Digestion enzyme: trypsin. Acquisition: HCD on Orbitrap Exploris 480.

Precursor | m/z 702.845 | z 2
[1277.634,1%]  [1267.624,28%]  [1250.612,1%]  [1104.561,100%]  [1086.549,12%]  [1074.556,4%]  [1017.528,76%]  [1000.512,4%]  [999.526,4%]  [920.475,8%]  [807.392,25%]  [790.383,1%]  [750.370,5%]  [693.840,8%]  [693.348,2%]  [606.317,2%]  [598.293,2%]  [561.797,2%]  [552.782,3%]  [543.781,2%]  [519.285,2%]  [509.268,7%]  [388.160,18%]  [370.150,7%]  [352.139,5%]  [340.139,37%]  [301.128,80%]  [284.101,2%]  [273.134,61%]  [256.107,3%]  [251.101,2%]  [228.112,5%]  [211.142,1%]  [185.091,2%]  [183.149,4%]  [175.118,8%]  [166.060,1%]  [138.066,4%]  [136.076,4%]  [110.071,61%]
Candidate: HYSPIGGSSGSSIR (0.99)
Monoisotopic mass: 1403.6793 Da
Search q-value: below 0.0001
Measured neutral mass: 1403.675 Da
What each peak is:
110.07,H immonium
136.08,Y immonium
175.12,y1
183.15,PI-28 internal
185.09,SP internal
211.14,PI internal
251.10,YS internal
273.13,a2
301.13,b2
370.15,b3-18
388.16,b3
509.27,y11^2
519.29,y5
543.78,y12-18^2
552.78,y12^2
598.29,b5
606.32,y6
693.35,y7
693.84,p-18^2
750.37,y8
807.39,y9
920.48,y10
999.53,y11-18
1017.53,y11
1086.55,y12-18
1104.56,y12
1267.62,y13